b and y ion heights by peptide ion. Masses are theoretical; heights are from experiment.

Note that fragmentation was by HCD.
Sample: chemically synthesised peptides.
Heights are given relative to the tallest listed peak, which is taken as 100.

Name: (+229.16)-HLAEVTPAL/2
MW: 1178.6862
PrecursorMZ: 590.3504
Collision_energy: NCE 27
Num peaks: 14
203.139 3 y2
300.192 100 y3
340.700 8 b4 2+
367.229 3 b1
390.234 13 b5 2+
401.239 13 y4
440.758 20 b6 2+
489.285 11 b7 2+
524.803 10 b8 2+
551.350 4 b3
680.393 11 b4
779.461 21 b5
880.509 74 b6
1048.599 2 b8

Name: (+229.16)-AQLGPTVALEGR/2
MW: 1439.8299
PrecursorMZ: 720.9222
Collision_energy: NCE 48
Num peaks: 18
175.119 41 y1
232.140 68 y2
301.207 94 b1
361.183 10 y3
429.266 100 b2
474.267 6 y4
542.350 33 b3
545.304 9 y5
599.371 57 b4
644.373 6 y6
696.424 2 b5
745.420 2 y7
797.472 18 b6
842.473 5 y8
896.540 6 b7
899.495 7 y9
967.577 3 b8
1012.579 2 y10

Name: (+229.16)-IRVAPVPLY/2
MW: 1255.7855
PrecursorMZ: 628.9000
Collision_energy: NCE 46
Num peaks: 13
182.081 17 y1
295.165 23 y2
335.234 48 b4 2+
343.254 28 b1
383.760 100 b5 2+
392.218 12 y3
433.295 20 b6 2+
481.821 10 b7 2+
499.355 51 b2
598.424 17 b3
669.461 38 b4
766.514 33 b5
865.582 35 b6

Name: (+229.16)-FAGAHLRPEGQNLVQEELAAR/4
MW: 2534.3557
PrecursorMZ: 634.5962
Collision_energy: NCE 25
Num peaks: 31
175.119 3 y1
246.156 5 y2
317.193 11 y3
357.200 2 b5 2+
408.714 8 y7 2+
430.277 10 y4
458.248 5 y8 2+
465.256 5 b11 3+
491.793 2 b7 2+
503.270 89 b12 3+
540.965 53 b13 3+
559.320 24 y5
573.988 9 b14 3+
576.334 1 b4
604.841 2 b9 2+
616.674 7 b15 3+
633.351 2 b10 2+
654.017 2 y17 3+
659.688 6 b16 3+
688.362 33 y6
697.381 20 b11 2+
702.703 5 b17 3+
740.397 2 b18 3+
754.402 100 b12 2+
810.944 74 b13 2+
816.421 79 y7
860.478 36 b14 2+
911.992 1 y16 2+
915.489 25 y8
924.508 4 b15 2+
1053.550 1 b17 2+

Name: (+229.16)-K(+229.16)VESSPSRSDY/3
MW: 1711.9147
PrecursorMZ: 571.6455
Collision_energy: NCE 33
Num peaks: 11
182.081 44 y1
294.218 60 b1 2+
297.108 20 y2
343.752 32 b2 2+
408.273 100 b3 2+
451.789 40 b4 2+
495.305 96 b5 2+
587.348 56 b7 2+
724.326 32 y6
898.390 52 y8
1027.433 24 y9

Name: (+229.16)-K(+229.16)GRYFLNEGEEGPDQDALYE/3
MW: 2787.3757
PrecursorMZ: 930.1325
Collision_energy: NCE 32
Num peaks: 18
148.060 12 y1
311.124 86 y2
424.208 4 y3
555.845 5 b5 2+
587.428 4 b1
612.387 7 b6 2+
669.408 11 b7 2+
733.930 25 b8 2+
762.440 14 b9 2+
826.962 52 b10 2+
891.483 75 b11 2+
919.994 57 b12 2+
968.520 2 b13 2+
1026.034 68 b14 2+
1090.063 12 b15 2+
1147.576 100 b16 2+
1183.095 68 b17 2+
1239.637 27 b18 2+

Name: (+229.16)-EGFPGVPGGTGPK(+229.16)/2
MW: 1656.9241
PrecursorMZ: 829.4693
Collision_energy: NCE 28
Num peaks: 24
359.213 15 b1
376.276 5 y1
416.234 12 b2
421.750 7 y7 2+
473.328 12 y2
530.350 12 y3
548.322 9 y10 2+
563.303 66 b3
621.856 2 y11 2+
631.398 4 y4
660.355 2 b4
688.419 3 y5
717.377 13 b5
745.441 3 y6
816.445 65 b6
842.493 100 y7
941.562 3 y8
970.520 1 b8
998.583 2 y9
1027.541 1 b9
1095.636 27 y10
1128.589 2 b10
1185.610 2 b11
1299.726 3 y12

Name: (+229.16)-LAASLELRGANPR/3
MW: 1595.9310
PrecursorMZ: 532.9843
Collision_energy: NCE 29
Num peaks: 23
175.119 6 y1
272.172 7 y2
335.691 1 y6 2+
343.254 6 b1
386.215 2 y3
392.233 100 y7 2+
414.291 5 b2
457.252 2 y4
485.328 8 b3
513.296 3 y9 2+
514.273 22 y5
542.340 7 b8 2+
556.812 3 y10 2+
570.851 2 b9 2+
572.361 21 b4
592.331 4 y11 2+
606.369 6 b10 2+
627.849 19 y12 2+
663.391 42 b11 2+
685.445 15 b5
711.917 9 b12 2+
814.487 44 b6
927.571 2 b7

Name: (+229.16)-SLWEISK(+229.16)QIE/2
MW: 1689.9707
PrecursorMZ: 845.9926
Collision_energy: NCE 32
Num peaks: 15
317.202 23 b1
430.286 32 b2
616.366 23 b3
651.895 26 b7 2+
715.924 100 b8 2+
745.408 51 b4
746.461 17 y4
772.466 76 b9 2+
833.493 49 y5
858.492 37 b5
945.524 14 b6
946.577 32 y6
1075.620 34 y7
1261.699 42 y8
1374.783 16 y9